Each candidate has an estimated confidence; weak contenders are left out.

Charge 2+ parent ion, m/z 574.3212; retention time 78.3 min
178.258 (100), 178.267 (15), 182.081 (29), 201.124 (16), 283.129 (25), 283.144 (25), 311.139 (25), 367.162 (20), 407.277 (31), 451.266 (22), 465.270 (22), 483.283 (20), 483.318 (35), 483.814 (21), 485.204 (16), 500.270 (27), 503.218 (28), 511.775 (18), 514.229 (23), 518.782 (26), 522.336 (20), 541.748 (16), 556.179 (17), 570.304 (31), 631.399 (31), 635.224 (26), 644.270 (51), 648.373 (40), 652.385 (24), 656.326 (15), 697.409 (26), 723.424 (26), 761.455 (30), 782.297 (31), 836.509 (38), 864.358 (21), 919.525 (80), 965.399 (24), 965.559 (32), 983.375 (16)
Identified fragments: y5 = 648.37; y6 = 761.46; y8 = 919.53; b5 = 500.27; y8-H2O++ = 451.27; a2 = 201.12
Best candidate: DISAITTWLK - 90%
PTMs: none
Chemical formula: C53H86N12O16
Precursor error: -0.5 ppm
Matched intensity: 19%
Backbone bonds with an ion: 3 of 9
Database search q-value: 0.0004
Protein: Nesprin-2 (SYNE2, Q8WXH0)
Location: 6559-6568
Taxon: Homo sapiens
Further peaks fit a co-eluting peptide: EENDFFNSF, 2+, precursor 574.73. Ions: y3 = 367.16; y4 = 514.23; b6 = 782.30; b8 = 983.38

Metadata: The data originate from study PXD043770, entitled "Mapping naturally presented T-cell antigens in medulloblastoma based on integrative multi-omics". Derived from Homo sapiens. Sample preparation did not include digestion with a protease. Mass spectrometer: Orbitrap Fusion Lumos. Fragmentation method: CID.